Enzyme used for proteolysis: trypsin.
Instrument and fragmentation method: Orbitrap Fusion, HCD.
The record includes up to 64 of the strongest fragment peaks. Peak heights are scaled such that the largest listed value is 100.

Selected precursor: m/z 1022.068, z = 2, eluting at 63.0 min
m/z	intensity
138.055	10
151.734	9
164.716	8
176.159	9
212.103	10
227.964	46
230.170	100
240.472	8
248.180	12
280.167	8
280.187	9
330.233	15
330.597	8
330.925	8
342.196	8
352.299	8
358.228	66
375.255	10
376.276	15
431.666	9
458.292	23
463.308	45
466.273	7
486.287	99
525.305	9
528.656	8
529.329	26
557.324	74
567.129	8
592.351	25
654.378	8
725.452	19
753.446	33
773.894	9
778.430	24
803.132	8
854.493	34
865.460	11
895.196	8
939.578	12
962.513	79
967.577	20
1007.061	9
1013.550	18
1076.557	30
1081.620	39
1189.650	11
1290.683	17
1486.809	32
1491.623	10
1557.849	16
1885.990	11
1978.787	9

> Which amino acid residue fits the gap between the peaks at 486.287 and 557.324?
Subtraction gives 71.037, which matches the residue mass of alanine (A) (71.037).

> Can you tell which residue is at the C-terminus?
The residue is lysine (K).

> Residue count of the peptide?
It has 14 residues.

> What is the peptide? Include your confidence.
{"[TMT6plex]-QQAPVTLNPSWESK[TMT6plex]": "almost certain, 99%"}

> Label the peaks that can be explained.
  212.103 internal NP
  230.170 whole tag
  330.233 a1
  358.228 b1
  376.276 y1
  458.292 a2
  463.308 y2
  486.287 b2
  525.305 internal PVTLN
  529.329 a3
  557.324 b3
  592.351 y3
  654.378 b4
  725.452 a5
  753.446 b5
  778.430 y4
  854.493 b6
  865.460 y5
  939.578 a7
  962.513 y6
  967.577 b7
  1013.550 precursor-NH3++
  1076.557 y7
  1081.620 b8
  1189.650 y8
  1290.683 y9
  1486.809 y11
  1557.849 y12